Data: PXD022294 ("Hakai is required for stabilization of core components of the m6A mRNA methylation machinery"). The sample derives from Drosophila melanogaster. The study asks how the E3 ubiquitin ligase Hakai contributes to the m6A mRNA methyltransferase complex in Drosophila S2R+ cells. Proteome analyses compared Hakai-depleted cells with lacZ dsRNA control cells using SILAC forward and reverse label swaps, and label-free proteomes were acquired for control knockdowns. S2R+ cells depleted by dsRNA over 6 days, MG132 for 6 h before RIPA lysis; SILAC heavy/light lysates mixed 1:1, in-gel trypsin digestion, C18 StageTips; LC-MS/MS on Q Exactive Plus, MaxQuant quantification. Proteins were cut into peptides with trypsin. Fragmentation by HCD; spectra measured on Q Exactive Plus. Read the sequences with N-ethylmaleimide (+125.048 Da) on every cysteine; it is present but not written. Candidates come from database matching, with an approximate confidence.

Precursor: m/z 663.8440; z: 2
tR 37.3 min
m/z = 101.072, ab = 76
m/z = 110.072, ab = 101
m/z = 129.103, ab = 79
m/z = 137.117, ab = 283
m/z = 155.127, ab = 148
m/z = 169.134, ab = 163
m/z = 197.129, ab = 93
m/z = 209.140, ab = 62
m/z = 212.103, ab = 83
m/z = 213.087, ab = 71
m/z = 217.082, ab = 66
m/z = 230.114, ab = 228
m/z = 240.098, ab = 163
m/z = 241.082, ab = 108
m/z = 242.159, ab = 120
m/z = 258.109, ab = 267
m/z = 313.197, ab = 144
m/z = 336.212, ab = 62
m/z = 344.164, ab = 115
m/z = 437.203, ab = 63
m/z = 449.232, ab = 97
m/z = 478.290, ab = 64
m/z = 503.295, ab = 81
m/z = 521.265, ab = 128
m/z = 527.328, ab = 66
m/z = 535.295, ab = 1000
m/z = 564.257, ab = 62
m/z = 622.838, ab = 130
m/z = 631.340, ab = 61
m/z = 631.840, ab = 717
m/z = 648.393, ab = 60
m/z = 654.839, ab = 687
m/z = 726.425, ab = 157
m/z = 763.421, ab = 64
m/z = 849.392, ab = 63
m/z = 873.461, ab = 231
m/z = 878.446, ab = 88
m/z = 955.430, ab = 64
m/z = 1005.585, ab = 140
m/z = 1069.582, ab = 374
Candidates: {"QEPVM[+15.9949]AQTIASK[+8.0142]": "99%"}
Modifications: oxidation on M5 and a heavy SILAC label on K12
Formula: C49[13C]6H95N13[15N]2O20S
Intensity explained: 69%
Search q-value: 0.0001
From protein: RNA-binding protein NOB1 (Dmel\CG2972, Q9W2Y4)
Species: Drosophila melanogaster
Observed mass: 1325.673 Da
Order not fixed by the main ion series: Q1-E2, P3-V4, A6-Q7, T8-I9
Interpreted peaks: y1 +K[+8.0142] at 155.127, y2 +S at 242.159, y3 +A at 313.197, y5 +TI at 527.328, y7 +AQ at 726.425, y8 +M[+15.9949] at 873.461, y10 +PV at 1069.582, y10²⁺ at 535.295, b2 +QE at 258.109, y1-H2O at 137.117, y10-CH4SO at 1005.585, y10-CH4SO²⁺ at 503.295, b2-H2O at 240.098, b2-NH3 at 241.082, b4-NH3 at 437.203, a1 at 101.072, a2 at 230.114, precursor-H2O²⁺ at 654.839, internal PV-CO at 169.134, internal PV at 197.129, internal PVM[+15.9949] at 344.164